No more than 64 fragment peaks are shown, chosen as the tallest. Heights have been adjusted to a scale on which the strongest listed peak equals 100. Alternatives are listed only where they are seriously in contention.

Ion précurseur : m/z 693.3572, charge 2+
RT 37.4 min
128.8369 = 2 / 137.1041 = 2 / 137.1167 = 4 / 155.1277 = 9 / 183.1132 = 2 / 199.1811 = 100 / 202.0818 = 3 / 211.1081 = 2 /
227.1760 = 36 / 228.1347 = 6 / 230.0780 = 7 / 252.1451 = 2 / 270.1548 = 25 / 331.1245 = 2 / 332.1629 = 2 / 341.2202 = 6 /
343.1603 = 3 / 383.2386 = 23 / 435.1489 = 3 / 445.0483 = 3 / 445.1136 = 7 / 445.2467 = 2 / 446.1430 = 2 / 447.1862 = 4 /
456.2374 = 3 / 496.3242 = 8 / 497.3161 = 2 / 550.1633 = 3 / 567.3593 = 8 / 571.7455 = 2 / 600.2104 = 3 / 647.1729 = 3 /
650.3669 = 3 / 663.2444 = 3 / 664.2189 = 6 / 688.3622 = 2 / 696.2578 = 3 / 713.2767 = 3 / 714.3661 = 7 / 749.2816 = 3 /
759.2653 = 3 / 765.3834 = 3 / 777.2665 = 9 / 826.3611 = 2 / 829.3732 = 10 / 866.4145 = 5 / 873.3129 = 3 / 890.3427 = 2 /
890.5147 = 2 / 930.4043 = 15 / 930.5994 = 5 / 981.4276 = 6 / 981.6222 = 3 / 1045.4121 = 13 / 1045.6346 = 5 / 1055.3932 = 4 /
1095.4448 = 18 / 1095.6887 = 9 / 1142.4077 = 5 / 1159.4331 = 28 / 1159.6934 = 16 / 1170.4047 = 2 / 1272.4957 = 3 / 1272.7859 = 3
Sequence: LLNDTDM[Oxidation]AIIDK[Label:13C(6)15N(2)] 0.99
Elemental formula: C52[13C]6H100N12[15N]2O22S; Mass error: -0.1 ppm; Explained intensity: 51%; From protein: Ribose-phosphate pyrophosphokinase (prs, P0A719); Position in protein: 183-194; Neutral mass: 1384.700 Da; Order not fixed by the main ion series: D4-M7
Labelled peaks: 137.1167: y1-H2O | 155.1277: y1 | 199.1811: a2 | 202.0818: internal ND-CO | 227.1760: b2 | 228.1347: internal LN | 230.0780: internal ND | 252.1451: y2-H2O | 270.1548: y2 | 331.1245: internal NDT | 332.1629: internal M[Oxidation]AI | 341.2202: b3 | 343.1603: internal LND | 383.2386: y3 | 435.1489: internal TDM[Oxidation]A | 445.2467: internal M[Oxidation]AII | 447.1862: internal DM[Oxidation]AI | 496.3242: y4 | 567.3593: y5

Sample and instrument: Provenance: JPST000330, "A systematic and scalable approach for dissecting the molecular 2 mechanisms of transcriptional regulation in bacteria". The sample was sourced from Escherichia coli. The proteins underwent trypsin digestion. Spectra were acquired by HCD fragmentation; the instrument was LTQ Orbitrap Elite.